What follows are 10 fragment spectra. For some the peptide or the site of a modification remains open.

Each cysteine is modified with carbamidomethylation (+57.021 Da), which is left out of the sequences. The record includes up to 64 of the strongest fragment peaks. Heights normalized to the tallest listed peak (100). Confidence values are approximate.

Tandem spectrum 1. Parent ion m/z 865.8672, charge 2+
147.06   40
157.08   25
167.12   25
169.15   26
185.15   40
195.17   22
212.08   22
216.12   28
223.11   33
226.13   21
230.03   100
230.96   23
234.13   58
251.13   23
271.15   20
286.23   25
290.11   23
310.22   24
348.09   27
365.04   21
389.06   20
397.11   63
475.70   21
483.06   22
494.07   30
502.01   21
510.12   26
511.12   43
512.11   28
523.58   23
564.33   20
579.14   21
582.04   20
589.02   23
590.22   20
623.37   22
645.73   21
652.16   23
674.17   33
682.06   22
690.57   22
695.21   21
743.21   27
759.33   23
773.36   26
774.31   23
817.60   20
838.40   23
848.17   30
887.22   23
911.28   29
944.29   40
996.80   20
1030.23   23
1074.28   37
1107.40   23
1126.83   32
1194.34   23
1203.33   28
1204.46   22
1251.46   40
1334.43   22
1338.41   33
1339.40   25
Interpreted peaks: 230.03 is b2, 397.11 is y3, 511.12 is y4, 1251.46 is y11, 147.06 is y1, 944.29 is y8, 674.17 is y5, 1338.41 is y12, 1203.33 is b11-NH3, 773.36 is y6, 1339.40 is y12 M+1, 310.22 is y2, 887.22 is y7, 1107.40 is y9, 1194.34 is y10, 1204.46 is b11-NH3 M+1, 1334.43 is b12, 365.04 is a3
Top candidate: NN[Deamidated]YSGSYGNVYNSYK (confidence 0.60); alternatively N[Deamidated]NYSGSYGNVYNSYK (confidence 0.35)
Positional isomers that this scan does not fully resolve.

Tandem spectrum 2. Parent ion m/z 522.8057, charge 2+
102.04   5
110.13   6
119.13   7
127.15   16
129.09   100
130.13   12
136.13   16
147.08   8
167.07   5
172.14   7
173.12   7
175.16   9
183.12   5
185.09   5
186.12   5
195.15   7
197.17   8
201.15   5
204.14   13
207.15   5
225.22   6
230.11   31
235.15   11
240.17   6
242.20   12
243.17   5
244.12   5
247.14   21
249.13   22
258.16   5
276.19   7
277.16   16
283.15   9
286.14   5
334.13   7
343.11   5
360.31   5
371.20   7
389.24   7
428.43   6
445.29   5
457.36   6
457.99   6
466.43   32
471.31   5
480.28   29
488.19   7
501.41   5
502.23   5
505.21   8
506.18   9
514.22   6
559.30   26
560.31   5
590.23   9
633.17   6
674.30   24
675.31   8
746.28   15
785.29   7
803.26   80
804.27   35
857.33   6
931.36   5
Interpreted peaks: 803.26 is y7, 804.27 is y7 M+1, 466.43 is y8²⁺, 559.30 is y5, 674.30 is y6, 242.20 is b2, 175.16 is y1, 675.31 is y6 M+1, 785.29 is y7-H2O, 389.24 is y3, 276.19 is y2, 225.22 is b2-NH3, 931.36 is y8, 343.11 is a3, 560.31 is y5 M+1, 258.16 is y2-H2O
Top candidate: LKEN[Deamidated]GLITR (confidence 0.99)

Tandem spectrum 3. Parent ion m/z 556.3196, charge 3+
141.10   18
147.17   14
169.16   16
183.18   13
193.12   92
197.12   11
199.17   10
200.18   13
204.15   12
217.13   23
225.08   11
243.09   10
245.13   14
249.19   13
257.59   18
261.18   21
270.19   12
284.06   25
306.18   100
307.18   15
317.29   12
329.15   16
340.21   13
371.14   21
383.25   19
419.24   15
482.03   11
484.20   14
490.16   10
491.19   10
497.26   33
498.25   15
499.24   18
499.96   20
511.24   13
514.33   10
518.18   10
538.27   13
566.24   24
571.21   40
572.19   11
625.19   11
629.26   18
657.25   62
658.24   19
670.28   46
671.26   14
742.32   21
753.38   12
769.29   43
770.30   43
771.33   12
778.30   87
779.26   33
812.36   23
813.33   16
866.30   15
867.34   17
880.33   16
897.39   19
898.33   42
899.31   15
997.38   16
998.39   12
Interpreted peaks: 657.25 is b5, 670.28 is y6, 769.29 is y7, 898.33 is b7, 571.21 is y5, 497.26 is b4, 284.06 is y2, 742.32 is a6, 371.14 is y3, 897.39 is y8, 383.25 is b3, 658.24 is b5 M+1, 629.26 is a5, 499.24 is b8²⁺, 880.33 is b7-H2O or y8-NH3, 329.15 is b5²⁺, 997.38 is b8, 498.25 is b4 M+1, 899.31 is b7 M+1, 484.20 is y4, 671.26 is y6 M+1, 249.19 is b4²⁺, 998.39 is b8 M+1, 270.19 is b2, 572.19 is y5 M+1
Top candidate: RILNCLQVVSLSHK (confidence 0.99)

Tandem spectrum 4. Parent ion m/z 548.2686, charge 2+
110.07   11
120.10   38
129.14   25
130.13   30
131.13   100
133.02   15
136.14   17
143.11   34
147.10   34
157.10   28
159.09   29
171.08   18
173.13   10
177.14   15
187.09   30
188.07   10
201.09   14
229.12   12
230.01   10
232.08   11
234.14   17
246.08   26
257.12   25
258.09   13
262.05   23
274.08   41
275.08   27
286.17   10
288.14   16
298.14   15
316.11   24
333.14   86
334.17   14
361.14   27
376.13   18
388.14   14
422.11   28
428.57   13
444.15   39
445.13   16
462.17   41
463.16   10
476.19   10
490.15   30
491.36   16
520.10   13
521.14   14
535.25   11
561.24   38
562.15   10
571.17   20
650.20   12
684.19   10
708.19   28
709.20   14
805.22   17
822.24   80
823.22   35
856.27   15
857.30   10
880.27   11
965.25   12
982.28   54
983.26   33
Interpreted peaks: 333.14 is y2, 822.24 is y6, 982.28 is y7, 274.08 is b2, 462.17 is y3, 444.15 is y3-H2O, 561.24 is y4, 120.10 is Imm-F, 823.22 is y6 M+1, 147.10 is y1, 983.26 is y7 M+1, 159.09 is Imm-W, 708.19 is y5, 246.08 is a2, 316.11 is y2-NH3, 709.20 is y5 M+1, 388.14 is b3, 535.25 is b4, 562.15 is y4 M+1, 463.16 is y3 M+1
Top candidate: LCNFVEWK (confidence 0.99)

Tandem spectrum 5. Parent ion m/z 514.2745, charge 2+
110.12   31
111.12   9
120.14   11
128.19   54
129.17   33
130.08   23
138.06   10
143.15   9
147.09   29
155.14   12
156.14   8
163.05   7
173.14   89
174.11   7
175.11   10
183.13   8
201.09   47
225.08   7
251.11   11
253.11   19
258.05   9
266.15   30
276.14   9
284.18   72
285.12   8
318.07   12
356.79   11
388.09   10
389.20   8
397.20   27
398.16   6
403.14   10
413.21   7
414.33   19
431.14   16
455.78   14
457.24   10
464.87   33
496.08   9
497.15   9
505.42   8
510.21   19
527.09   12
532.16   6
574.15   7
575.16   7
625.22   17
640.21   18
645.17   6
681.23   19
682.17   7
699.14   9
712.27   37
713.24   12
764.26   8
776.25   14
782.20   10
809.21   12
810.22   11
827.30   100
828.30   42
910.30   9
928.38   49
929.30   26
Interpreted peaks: 827.30 is y7, 173.14 is a2, 284.18 is y2, 928.38 is y8, 201.09 is b2, 828.30 is y7 M+1, 712.27 is y6, 464.87 is y8²⁺, 110.12 is Imm-H, 266.15 is y2-H2O, 147.09 is y1, 397.20 is y3, 929.30 is y8 M+1, 414.33 is y7²⁺, 510.21 is y4, 625.22 is y5, 713.24 is y6 M+1, 356.79 is y6²⁺, 403.14 is b4, 505.42 is precursor-H2O²⁺, 183.13 is b2-H2O, 398.16 is y3 M+1
Top candidate: VTN[Deamidated]SDIIHK (confidence 0.99)

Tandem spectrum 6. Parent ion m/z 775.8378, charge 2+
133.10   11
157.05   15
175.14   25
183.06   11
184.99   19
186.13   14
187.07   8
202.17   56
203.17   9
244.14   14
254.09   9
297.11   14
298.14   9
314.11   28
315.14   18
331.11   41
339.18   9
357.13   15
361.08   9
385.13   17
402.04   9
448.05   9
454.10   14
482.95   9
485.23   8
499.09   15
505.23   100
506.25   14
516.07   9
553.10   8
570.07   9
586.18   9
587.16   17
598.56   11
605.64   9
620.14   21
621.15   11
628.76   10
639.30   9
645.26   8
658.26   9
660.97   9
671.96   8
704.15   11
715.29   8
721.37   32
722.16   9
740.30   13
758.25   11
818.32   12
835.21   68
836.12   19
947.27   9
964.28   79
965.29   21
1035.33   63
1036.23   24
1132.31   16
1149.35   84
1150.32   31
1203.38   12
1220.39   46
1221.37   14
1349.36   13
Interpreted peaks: 505.23 is y5, 1149.35 is y11, 964.28 is y9, 835.21 is y8, 1035.33 is y10, 202.17 is b2, 1220.39 is y12, 331.11 is b3, 721.37 is y7, 1150.32 is y11 M+1, 314.11 is b3-NH3, 175.14 is y1, 1036.23 is y10 M+1, 965.29 is y9 M+1, 620.14 is y6, 836.12 is y8 M+1, 184.99 is b2-NH3, 385.13 is b4-NH3, 587.16 is b6, 1132.31 is y11-NH3, 499.09 is b5-NH3, 157.05 is y1-H2O, 506.25 is y5 M+1, 1221.37 is y12 M+1, 1349.36 is y13, 1203.38 is y12-NH3, 818.32 is y8-NH3, 621.15 is y6 M+1, 704.15 is y7-NH3, 361.08 is y3, 516.07 is b5, 570.07 is b6-NH3, 482.95 is y9²⁺, 947.27 is y9-NH3, 448.05 is y4, 402.04 is b4
Top candidate: SNEANAENTN[Deamidated]GSSVR (confidence 0.99)

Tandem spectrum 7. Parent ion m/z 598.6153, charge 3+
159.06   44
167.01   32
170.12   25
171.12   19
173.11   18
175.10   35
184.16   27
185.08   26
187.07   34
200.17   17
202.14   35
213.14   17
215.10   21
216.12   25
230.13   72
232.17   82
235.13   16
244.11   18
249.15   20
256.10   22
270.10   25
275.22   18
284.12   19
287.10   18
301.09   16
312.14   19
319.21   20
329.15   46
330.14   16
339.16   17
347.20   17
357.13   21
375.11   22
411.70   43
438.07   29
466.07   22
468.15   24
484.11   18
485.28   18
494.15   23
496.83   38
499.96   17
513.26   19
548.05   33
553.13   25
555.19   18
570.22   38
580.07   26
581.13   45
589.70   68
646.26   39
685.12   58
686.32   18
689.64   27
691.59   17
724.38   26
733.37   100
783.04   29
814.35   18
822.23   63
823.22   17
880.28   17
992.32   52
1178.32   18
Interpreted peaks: 733.37 is y13²⁺, 232.17 is y2, 230.13 is b2, 589.70 is y10²⁺, 822.23 is y7, 685.12 is y6, 992.32 is y9, 329.15 is b3, 159.06 is Imm-W, 411.70 is y7²⁺, 646.26 is y11²⁺, 496.83 is y9²⁺, 175.10 is y1, 202.14 is a2, 548.05 is y5, 783.04 is y14²⁺, 689.64 is y12²⁺, 724.38 is b13²⁺ or y13-H2O²⁺, 468.15 is y8²⁺, 215.10 is y2-NH3, 312.14 is b3-NH3, 1178.32 is y10, 555.19 is b10²⁺, 347.20 is y3, 823.22 is y7 M+1, 301.09 is a3
Top candidate: NDVSSLWGIHHNSN[Deamidated]GR (confidence 0.99)

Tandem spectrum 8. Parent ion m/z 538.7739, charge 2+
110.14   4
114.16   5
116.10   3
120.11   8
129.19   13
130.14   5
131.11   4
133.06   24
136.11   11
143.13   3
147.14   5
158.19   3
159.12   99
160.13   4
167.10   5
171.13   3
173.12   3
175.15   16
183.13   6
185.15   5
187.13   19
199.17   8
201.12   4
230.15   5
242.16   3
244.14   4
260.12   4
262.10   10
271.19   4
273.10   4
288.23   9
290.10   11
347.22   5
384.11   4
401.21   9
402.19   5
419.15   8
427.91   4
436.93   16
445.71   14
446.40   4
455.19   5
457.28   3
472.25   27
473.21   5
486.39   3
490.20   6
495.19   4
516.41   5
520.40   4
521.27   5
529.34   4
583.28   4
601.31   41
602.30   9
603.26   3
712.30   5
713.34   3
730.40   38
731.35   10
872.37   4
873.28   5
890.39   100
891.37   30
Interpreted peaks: 890.39 is y7, 159.12 is a2, 601.31 is y5, 730.40 is y6, 891.37 is y7 M+1, 472.25 is y4, 187.13 is b2, 175.15 is y1, 436.93 is y7-H2O²⁺, 445.71 is y7²⁺, 731.35 is y6 M+1, 288.23 is y2, 602.30 is y5 M+1, 401.21 is y3, 347.22 is b3, 712.30 is y6-H2O, 473.21 is y4 M+1, 495.19 is y8²⁺, 583.28 is y5-H2O, 271.19 is y2-NH3, 872.37 is y7-H2O
Top candidate: SVCEEALLR (confidence 0.99)

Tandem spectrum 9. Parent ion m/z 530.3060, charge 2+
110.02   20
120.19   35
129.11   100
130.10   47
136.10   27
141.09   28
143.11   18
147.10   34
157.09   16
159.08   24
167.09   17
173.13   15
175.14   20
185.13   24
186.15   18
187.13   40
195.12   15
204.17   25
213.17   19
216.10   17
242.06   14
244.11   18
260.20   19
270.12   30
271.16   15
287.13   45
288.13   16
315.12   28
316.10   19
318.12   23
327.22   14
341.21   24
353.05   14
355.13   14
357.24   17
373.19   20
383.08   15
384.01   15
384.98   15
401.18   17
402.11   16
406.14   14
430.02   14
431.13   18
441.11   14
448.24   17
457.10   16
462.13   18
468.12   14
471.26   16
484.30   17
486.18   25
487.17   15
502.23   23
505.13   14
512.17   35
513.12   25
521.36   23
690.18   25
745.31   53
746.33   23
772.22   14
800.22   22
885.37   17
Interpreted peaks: 129.11 is y1-H2O, 147.10 is y1, 521.36 is precursor-H2O²⁺, 502.23 is y4, 800.22 is b7, 260.20 is y2, 244.11 is b2, 357.24 is b3, 216.10 is a2, 471.26 is b4, 242.06 is y2-H2O
Top candidate: KN[Deamidated]INSIQ[Deamidated]IK (confidence 0.90); alternatively KN[Deamidated]IN[Deamidated]SIQIK (confidence 0.05)
Positional isomers that this scan does not fully resolve.

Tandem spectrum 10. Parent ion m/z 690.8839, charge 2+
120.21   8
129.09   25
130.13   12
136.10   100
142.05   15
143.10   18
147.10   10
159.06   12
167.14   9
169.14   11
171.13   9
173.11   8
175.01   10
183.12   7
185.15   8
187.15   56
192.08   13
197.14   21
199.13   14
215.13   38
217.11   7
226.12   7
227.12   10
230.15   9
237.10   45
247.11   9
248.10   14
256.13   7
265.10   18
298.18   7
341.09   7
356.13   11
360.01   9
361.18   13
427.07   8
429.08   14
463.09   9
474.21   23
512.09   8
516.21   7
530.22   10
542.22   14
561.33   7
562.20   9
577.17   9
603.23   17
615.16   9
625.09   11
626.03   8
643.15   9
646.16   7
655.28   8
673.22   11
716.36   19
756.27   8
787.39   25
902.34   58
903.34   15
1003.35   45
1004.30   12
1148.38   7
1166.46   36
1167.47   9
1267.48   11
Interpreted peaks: 136.10 is Imm-Y, 902.34 is y8, 187.15 is a2, 1003.35 is y9, 215.13 is b2, 1166.46 is y10, 787.39 is y7, 129.09 is y1-H2O, 474.21 is y4, 197.14 is b2-H2O, 716.36 is y6, 603.23 is y5, 903.34 is y8 M+1, 248.10 is y2, 361.18 is y3, 1004.30 is y9 M+1, 1267.48 is y11, 147.10 is y1, 360.01 is b3-H2O, 577.17 is b5-NH3, 1167.47 is y10 M+1, 1148.38 is y10-H2O
Top candidate: ITYTN[Deamidated]AIELLTK (confidence 0.99)

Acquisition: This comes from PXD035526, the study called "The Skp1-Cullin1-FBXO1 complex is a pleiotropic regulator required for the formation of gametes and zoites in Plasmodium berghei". In terms of species, the sample is from Plasmodium berghei anka. The study examines the role of the SKP1/Cullin1/FBXO1 E3 ubiquitin ligase complex across Plasmodium berghei development. These runs are anti-HA co-immunoprecipitations of HA-tagged complex components (for example RBX1, SKP1, FBXO1, FBXL2, CDPK1) from purified gametocytes or ookinetes, compared with untagged wild-type controls, to identify interacting proteins. Expect fragment mass errors of up to 0.5 m/z.